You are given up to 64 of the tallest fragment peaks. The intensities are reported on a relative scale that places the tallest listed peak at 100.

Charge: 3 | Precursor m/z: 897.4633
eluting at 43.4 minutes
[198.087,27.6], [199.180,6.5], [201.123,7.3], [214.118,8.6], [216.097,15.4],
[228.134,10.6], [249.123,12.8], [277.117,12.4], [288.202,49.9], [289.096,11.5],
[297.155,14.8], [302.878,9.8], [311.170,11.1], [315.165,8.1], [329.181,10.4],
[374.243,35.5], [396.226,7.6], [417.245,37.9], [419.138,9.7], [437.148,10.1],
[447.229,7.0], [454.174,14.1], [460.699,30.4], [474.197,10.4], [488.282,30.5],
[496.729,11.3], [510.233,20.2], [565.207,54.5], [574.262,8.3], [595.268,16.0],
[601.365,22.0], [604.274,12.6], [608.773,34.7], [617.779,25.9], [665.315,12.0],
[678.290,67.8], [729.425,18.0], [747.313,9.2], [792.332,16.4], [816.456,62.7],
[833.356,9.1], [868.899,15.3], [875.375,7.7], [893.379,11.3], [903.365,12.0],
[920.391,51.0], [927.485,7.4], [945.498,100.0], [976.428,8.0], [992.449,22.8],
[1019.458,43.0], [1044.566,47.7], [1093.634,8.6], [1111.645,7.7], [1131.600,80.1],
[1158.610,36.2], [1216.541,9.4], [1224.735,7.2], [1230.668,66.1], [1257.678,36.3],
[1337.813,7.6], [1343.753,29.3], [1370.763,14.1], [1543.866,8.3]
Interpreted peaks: {"y2": 288.202, "y3": 417.245, "y4": 488.282, "y5": 601.365, "y6": 729.425, "y7": 816.456, "y8": 945.498, "y9": 1044.566, "y10": 1131.600, "y11": 1230.668, "y12": 1343.753, "y14": 1543.866, "b2": 277.117, "b3": 437.148, "b4": 565.207, "b5": 678.290, "b6": 792.332, "b7": 920.391, "b8": 1019.458, "y8-H2O": 927.485, "b3-H2O": 419.138, "b7-NH3": 903.365, "b10-H2O": 1216.541, "a2": 249.123, "int(QS-H2O)": 198.087, "int(SL)": 201.123, "int(QS)": 216.097, "int(LN)": 228.134, "int(C[+57.0215]Q)": 289.096, "int(VQS-H2O)": 297.155, "int(QSL-H2O)": 311.170, "int(VQS)": 315.165, "int(QSL)": 329.181}
Peptide: [+26.0157]-YSC[+57.0215]QLNQVQSLIVSVESQLAEIR 0.75; or another sequence or form 0.25
Measured neutral mass: 2689.368 Da

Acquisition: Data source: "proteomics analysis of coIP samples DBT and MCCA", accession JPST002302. The sample is from Mus musculus. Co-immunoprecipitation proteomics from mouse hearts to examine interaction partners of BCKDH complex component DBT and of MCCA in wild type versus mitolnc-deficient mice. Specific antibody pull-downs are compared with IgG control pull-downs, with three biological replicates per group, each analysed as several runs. The sample: treatment: anti-MCCA antibody pull-down. Protease for the digest: trypsin. Instrument: Q Exactive, HCD.